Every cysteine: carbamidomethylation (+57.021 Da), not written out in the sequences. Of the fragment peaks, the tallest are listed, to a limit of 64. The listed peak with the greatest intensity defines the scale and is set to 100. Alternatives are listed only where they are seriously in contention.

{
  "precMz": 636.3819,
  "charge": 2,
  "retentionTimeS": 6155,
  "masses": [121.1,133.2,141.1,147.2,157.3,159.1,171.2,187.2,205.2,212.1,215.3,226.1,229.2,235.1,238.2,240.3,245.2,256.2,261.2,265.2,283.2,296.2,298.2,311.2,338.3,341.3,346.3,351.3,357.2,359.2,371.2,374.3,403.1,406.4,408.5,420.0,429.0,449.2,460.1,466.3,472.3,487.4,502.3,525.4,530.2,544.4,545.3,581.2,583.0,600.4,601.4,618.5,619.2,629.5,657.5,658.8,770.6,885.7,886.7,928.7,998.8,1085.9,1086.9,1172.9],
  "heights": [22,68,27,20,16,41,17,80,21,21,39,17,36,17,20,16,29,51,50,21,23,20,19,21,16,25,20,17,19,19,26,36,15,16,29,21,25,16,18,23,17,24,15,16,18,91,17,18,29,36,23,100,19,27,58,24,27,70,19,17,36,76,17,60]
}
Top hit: VSSLDLIGLLNK
Estimated probability: 99%
PTMs: none
Chemical formula: C57H102N14O18
Monoisotopic mass: 1270.7497 Da
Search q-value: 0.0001
From protein: Uncharacterized protein (DR_A0369, Q9RYE9)
Protein's organism: Deinococcus radiodurans
Precursor neutral mass: 1270.749 Da
Residues whose order the peaks leave open: none
Peaks accounted for: 147.2: y1+ | 261.2: y2+ | 374.3: y3+ | 487.4: y4+ | 544.4: y5+ | 657.5: y6+ | 770.6: y7+ | 885.7: y8+ | 998.8: y9+ | 1085.9: y10+ | 1172.9: y11+ | 187.2: b2+ | 502.3: b5+ | 256.2: b3-H2O+ | 159.1: a2+ | 545.3: y5+ isotope | 886.7: y8+ isotope | 1086.9: y10+ isotope

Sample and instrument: The sample was digested using trypsin. Fragmentation technique: HCD. Fragments were measured at unit resolution, so match them within 0.5 m/z.